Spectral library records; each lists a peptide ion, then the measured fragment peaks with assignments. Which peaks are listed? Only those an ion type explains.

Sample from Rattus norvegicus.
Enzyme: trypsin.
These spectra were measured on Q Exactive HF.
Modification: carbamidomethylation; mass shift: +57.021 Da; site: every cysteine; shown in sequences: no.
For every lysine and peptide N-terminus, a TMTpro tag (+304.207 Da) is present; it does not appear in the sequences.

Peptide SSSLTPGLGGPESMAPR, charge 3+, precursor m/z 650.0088
[
901.42 100 y9
1168.58 70 y12
780.44 66 b5
679.39 47 b4
1071.53 40 y11
566.31 40 b3
787.38 39 y7
844.40 37 y8
155.08 35 int. PG
561.28 22 y5
762.43 18 b5-H2O
1014.50 17 y10
934.51 16 b7
272.17 10 y2
752.45 9 a5
690.32 9 y6
661.38 8 b4-H2O
268.17 7 int. PGL
255.15 7 y2-NH3
325.18 7 int. PGLG
343.21 7 y3
479.28 6 b2
474.25 6 y4
392.25 5 b1
305.21 5 tag ion
538.32 5 a3
175.12 5 y1
1150.57 5 y12-H2O
916.51 4 b7-H2O
227.10 4 int. PE
199.11 3 int. TP
256.13 3 int. TPG
212.10 3 int. GGP
769.37 3 y7-H2O
672.31 3 y6-H2O
1047.60 2 b8
382.21 2 int. PGLGG
461.27 2 b2-H2O
143.12 2 int. GL-CO
1151.55 2 y12-NH3
172.11 2 y3++
171.11 2 int. GL
884.39 2 y9-NH3
883.41 2 y9-H2O
314.13 2 int. PES
284.12 1 int. GPE
827.37 1 y8-NH3
1161.64 1 b10
826.38 1 y8-H2O
]
Posterior probability: 99%

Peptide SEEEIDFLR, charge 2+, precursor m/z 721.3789
[
1441.75 100 precursor
435.27 52 y3
1007.49 32 b6
175.12 30 y1
779.37 19 b4
120.08 16 imm. F
663.38 12 y5
792.42 9 y6
650.33 6 b3
1154.55 6 b7
305.21 6 tag ion
158.09 5 y1-NH3
271.18 5 y2-NH3
892.46 4 b5
521.29 4 b2
1050.51 4 y8
392.25 4 b1
550.30 3 y4
418.25 3 y3-NH3
533.27 3 y4-NH3
288.20 3 y2
751.38 2 a4
112.09 2 imm. R-NH3
1126.56 2 a7
376.19 1 int. IDF
]
Posterior probability: 99%

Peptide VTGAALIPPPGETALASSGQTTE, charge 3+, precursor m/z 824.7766
[
817.51 100 b6
704.43 91 b5
930.59 49 b7
633.39 26 b4
1542.73 12 y16
404.28 11 b1
249.11 10 y2
1445.68 8 y15
789.52 7 a6
478.23 7 int. PPPGE
203.10 6 int. TT
305.21 6 tag ion
185.09 6 int. TT-H2O
148.06 6 y1
562.35 5 b3
902.60 5 a7
505.33 4 b2
676.43 4 a5
381.18 4 int. PPGE
175.11 3 int. TT-CO
605.39 3 a4
273.12 3 int. SGQ
195.11 3 int. PP
231.10 3 y2-H2O
350.16 3 y3
288.12 3 int. GET
1348.62 2 y14
360.15 2 int. SSGQ
284.12 2 int. PGE
553.26 2 int. PPGETA
186.09 2 int. GQ
1524.72 2 y16-H2O
183.15 2 int. IP-CO
482.22 2 int. PPGET
211.14 2 int. IP
376.29 2 a1
]
Posterior probability: 99%

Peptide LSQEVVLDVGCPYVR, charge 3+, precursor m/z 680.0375
[
762.43 100 b4
861.50 52 b5
751.36 47 y6
965.45 42 y8
850.42 34 y7
1078.54 28 y9
633.39 23 b3
960.57 16 b6
1177.60 15 y10
534.30 14 y4
418.30 13 b1
694.33 11 y5
505.33 8 b2
175.12 8 y1
615.38 8 b3-H2O
517.28 7 y4-NH3
734.44 7 a4
833.50 5 a5
328.19 4 int. EVV
1188.68 4 b8
261.12 4 int. PY
487.32 3 b2-H2O
185.16 3 int. VL-CO
229.12 3 int. EV
305.21 3 tag ion
201.12 3 int. EV-CO
233.13 2 int. PY-CO
745.40 2 b4-NH3
257.16 2 y2-NH3
360.19 2 int. PYV
1276.67 2 y11
213.16 2 int. VL
948.43 2 y8-NH3
390.30 2 a1
605.39 1 a3
421.15 1 int. CPY
171.15 1 int. VV-CO
1060.52 1 y9-H2O
258.11 1 int. QE
677.31 1 y5-NH3
345.14 1 int. SQE
136.08 1 imm. Y
274.19 1 y2
1073.65 1 b7
199.14 1 int. VV
932.57 1 a6
317.13 1 int. VGC
]
Posterior probability: 99%

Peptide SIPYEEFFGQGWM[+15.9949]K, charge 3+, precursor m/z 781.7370
[
120.08 100 imm. F
1023.53 99 b6
505.33 97 b2
894.49 53 b5
451.32 52 y1
765.45 41 b4
598.36 40 y2
534.36 36 y2-CH4SO
777.46 34 y4-CH4SO
1170.60 31 b7
841.46 29 y4
392.25 22 b1
784.43 17 y3
390.17 17 int. PYE
159.09 17 imm. W
962.54 15 y6-CH4SO
602.38 13 b3
519.21 13 int. PYEE
1026.54 13 y6
720.44 12 y3-CH4SO
305.21 11 tag ion
477.34 10 a2
487.32 10 b2-H2O
1559.77 10 b11
259.09 9 int. EE
1142.61 8 a7
1317.67 8 b8
737.45 7 a4
186.09 7 int. GQ
995.54 6 a6
1109.61 5 y7-CH4SO
261.12 5 int. PY
767.41 5 y3-NH3
299.68 5 y2++
1173.61 5 y7
267.15 5 int. FF-CO
1374.69 5 b9
244.11 5 int. GW
866.49 4 a5
295.14 4 int. FF
233.13 4 int. PY-CO
216.11 4 int. GW-CO
243.11 4 int. GQG
333.16 4 int. FGQ
136.08 4 imm. Y
1005.52 3 b6-H2O
969.51 3 y5
1289.67 3 a8
241.08 3 int. EE-H2O
205.10 3 int. FG
905.52 3 y5-CH4SO
1152.59 3 b7-H2O
1009.51 3 y6-NH3
952.49 3 y5-NH3
666.28 2 int. PYEEF
1541.76 2 b11-H2O
]
Posterior probability: 99%